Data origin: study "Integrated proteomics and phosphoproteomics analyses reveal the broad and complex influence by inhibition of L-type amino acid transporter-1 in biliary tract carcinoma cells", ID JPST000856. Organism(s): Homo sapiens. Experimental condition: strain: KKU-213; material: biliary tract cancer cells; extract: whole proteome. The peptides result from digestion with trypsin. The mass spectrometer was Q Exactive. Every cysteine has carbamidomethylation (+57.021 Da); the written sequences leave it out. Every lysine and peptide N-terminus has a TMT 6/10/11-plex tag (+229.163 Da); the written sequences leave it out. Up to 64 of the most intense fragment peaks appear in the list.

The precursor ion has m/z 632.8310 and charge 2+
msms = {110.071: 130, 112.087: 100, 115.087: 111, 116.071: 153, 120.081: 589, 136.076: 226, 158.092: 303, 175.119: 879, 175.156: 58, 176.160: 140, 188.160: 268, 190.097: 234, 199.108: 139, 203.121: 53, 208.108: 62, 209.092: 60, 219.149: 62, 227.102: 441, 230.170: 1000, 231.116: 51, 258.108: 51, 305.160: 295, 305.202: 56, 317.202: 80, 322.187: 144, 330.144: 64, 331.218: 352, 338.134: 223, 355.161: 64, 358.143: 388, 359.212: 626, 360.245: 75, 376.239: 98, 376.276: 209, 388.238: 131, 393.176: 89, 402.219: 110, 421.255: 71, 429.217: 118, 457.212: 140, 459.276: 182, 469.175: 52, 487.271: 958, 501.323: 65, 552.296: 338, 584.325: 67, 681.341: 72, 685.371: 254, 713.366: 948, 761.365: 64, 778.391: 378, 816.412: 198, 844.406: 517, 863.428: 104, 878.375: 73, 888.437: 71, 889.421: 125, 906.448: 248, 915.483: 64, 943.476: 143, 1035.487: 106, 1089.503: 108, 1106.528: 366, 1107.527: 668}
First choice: EQPEMVFR
How sure: 0.99
Elemental formula: C53[13C]4H90N13[15N]O16S
Mass error: -0.8 ppm
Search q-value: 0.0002
Neutral mass: 1263.647 Da
Order not shown by the fragments: none
Fragment annotation: 230.170 (tag ion) | 487.271 (b2) | 713.366 (b4) | 175.119 (y1) | 359.212 (b1) | 120.081 (Imm-F) | 844.406 (b5) | 227.102 (internal-PE) | 358.143 (internal-PEM) | 778.391 (y6) | 331.218 (a1) | 552.296 (y4) | 158.092 (y1-NH3) | 305.160 (y2-NH3) | 685.371 (a4) | 906.448 (y7) | 816.412 (a5) | 459.276 (a2) | 322.187 (y2) | 943.476 (b6) | 457.212 (internal-PEMV) | 199.108 (internal-PE-CO) | 889.421 (y7-NH3) | 112.087 (Imm-R-NH3) | 681.341 (y5) | 421.255 (y3) | 888.437 (y7-H2O) | 584.325 (b3) | 915.483 (a6) | 761.365 (y6-NH3) | 355.161 (internal-QPE) | 209.092 (internal-PE-H2O) | 203.121 (internal-MV-CO) | 231.116 (internal-MV)